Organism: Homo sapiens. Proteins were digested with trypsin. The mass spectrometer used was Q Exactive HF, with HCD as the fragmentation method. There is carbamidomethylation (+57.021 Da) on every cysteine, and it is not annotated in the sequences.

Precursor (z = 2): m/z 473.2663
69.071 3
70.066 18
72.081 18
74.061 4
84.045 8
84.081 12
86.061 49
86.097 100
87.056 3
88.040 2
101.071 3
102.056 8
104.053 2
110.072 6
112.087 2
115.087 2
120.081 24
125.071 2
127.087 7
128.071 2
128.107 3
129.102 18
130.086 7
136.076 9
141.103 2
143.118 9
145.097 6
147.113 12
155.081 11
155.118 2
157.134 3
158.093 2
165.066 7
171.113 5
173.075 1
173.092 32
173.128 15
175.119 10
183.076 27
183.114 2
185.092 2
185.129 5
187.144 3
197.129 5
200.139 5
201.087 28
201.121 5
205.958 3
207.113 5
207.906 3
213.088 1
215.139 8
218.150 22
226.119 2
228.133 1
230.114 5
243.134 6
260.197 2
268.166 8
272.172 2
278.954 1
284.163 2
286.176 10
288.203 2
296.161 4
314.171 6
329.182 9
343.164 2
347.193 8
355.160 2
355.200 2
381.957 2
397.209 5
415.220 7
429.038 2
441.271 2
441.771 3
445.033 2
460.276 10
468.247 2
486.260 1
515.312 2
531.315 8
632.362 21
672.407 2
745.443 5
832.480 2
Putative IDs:
#1 EALEKDIK (confidence 0.80)
Observed mass: 944.518 Da
Peak identities:
ion	m/z
imm. L/I	86.10
a2	173.09
b2	201.09
b2-H2O	183.08
y5	632.36
y1-H2O	129.10
y1	147.11
imm. K-NH3	84.08
a3	286.18
imm. E-H2O	84.05
a1	102.06
y1-NH3	130.09
b3	314.17
y6	745.44
b3-H2O	296.16
y2	260.20
imm. D	88.04
LEKD internal	486.26